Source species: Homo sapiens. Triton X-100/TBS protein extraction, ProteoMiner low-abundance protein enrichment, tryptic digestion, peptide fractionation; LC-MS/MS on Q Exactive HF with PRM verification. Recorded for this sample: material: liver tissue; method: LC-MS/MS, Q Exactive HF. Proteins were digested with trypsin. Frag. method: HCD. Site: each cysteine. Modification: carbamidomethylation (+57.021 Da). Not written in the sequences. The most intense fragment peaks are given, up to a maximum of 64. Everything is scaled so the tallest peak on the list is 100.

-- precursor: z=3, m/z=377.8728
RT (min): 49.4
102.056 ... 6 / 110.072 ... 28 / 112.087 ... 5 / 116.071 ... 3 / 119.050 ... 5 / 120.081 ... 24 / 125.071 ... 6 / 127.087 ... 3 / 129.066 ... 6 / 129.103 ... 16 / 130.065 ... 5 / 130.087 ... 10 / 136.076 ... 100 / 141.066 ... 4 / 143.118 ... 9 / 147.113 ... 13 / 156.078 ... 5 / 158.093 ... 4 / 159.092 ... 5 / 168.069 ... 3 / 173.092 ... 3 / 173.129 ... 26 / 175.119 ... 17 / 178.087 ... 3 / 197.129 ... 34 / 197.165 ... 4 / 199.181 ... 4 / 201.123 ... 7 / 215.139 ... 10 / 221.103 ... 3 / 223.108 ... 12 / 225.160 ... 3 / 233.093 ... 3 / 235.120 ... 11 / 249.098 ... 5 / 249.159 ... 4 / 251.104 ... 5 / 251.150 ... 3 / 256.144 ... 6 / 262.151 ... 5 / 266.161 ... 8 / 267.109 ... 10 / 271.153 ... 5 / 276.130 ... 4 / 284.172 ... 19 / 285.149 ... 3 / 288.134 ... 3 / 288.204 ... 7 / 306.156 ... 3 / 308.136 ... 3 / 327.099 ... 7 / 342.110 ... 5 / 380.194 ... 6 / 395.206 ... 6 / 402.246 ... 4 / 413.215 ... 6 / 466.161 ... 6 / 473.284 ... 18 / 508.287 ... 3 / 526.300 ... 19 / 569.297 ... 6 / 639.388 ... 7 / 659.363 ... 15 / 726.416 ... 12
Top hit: ELYSILQ[Deamidated]HK
Estimated confidence: 99%
Mods: deamidation on Q7; Molecular formula: C52H82N12O16; Organism: Homo sapiens; Measured neutral mass: 1130.597 Da; Residues the ladder does not order: E1-Y3
Peaks accounted for:
102.056 ... 6 (a(1)) / 110.072 ... 28 (H immonium) / 112.087 ... 5 (?) / 116.071 ... 3 (?) / 119.050 ... 5 (?) / 120.081 ... 24 (?) / 125.071 ... 6 (?) / 127.087 ... 3 (?) / 129.066 ... 6 (?) / 129.103 ... 16 (y(1)-H2O) / 130.065 ... 5 (?) / 130.087 ... 10 (y(1)-NH3) / 136.076 ... 100 (Y immonium) / 141.066 ... 4 (?) / 143.118 ... 9 (?) / 147.113 ... 13 (y(1)) / 156.078 ... 5 (?) / 158.093 ... 4 (?) / 159.092 ... 5 (?) / 168.069 ... 3 (?) / 173.092 ... 3 (?) / 173.129 ... 26 (?) / 175.119 ... 17 (?) / 178.087 ... 3 (?) / 197.129 ... 34 (?) / 197.165 ... 4 (?) / 199.181 ... 4 (?) / 201.123 ... 7 (?) / 215.139 ... 10 (a(2)) / 221.103 ... 3 (?) / 223.108 ... 12 (?) / 225.160 ... 3 (?) / 233.093 ... 3 (?) / 235.120 ... 11 (?) / 249.098 ... 5 (?) / 249.159 ... 4 (?) / 251.104 ... 5 (?) / 251.150 ... 3 (?) / 256.144 ... 6 (?) / 262.151 ... 5 (?) / 266.161 ... 8 (y(2)-H2O) / 267.109 ... 10 (?) / 271.153 ... 5 (?) / 276.130 ... 4 (?) / 284.172 ... 19 (y(2)) / 285.149 ... 3 (?) / 288.134 ... 3 (?) / 288.204 ... 7 (?) / 306.156 ... 3 (?) / 308.136 ... 3 (?) / 327.099 ... 7 (?) / 342.110 ... 5 (?) / 380.194 ... 6 (internal LQ[Deamidated]H) / 395.206 ... 6 (y(3)-H2O) / 402.246 ... 4 (?) / 413.215 ... 6 (y(3)) / 466.161 ... 6 (?) / 473.284 ... 18 (?) / 508.287 ... 3 (y(4)-H2O) / 526.300 ... 19 (y(4)) / 569.297 ... 6 (?) / 639.388 ... 7 (y(5)) / 659.363 ... 15 (?) / 726.416 ... 12 (y(6))